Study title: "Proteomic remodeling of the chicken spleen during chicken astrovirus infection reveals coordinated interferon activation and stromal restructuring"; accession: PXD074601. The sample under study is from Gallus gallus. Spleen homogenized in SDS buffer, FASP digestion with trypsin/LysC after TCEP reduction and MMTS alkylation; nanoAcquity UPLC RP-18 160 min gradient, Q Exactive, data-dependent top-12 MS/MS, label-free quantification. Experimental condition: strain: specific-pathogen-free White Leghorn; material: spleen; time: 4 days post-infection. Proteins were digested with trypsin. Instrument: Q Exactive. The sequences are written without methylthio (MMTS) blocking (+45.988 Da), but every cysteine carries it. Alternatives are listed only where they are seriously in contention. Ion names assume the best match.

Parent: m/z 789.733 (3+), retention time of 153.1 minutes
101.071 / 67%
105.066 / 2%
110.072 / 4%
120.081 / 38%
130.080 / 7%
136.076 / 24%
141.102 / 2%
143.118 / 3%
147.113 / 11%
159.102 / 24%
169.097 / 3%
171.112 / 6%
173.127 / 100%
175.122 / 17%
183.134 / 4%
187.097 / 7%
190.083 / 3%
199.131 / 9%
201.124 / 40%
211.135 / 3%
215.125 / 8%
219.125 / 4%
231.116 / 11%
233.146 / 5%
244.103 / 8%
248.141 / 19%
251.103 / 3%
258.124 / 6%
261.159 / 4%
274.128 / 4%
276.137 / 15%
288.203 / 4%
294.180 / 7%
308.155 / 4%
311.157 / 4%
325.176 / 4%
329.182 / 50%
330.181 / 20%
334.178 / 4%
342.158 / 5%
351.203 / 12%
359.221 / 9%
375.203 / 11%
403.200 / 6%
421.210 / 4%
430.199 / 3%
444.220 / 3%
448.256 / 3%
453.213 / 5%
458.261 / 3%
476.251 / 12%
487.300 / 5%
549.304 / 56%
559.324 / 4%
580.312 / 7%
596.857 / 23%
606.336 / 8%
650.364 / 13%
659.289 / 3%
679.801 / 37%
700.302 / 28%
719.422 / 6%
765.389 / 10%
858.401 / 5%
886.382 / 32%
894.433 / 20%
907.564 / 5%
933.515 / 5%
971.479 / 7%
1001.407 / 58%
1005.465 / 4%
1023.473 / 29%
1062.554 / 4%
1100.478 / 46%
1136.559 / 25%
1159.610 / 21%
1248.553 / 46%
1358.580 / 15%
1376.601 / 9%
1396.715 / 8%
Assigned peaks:
101.071,immonium Q
120.081,immonium F
136.076,immonium Y
169.097,b2-H2O
175.122,y1
288.203,y2
430.199,b4
487.300,y4
650.364,y5
765.389,y6
858.401,b8
894.433,y7
971.479,b9
1005.465,y8-H2O
1023.473,y8
1136.559,y9
1396.715,y11
Peptide call: SVNESLNNLFIIEEDYQALR (almost certain)
Theoretical neutral mass: 2366.1754 Da | Share of listed intensity explained: 24% | Bond coverage: 11 of 19 | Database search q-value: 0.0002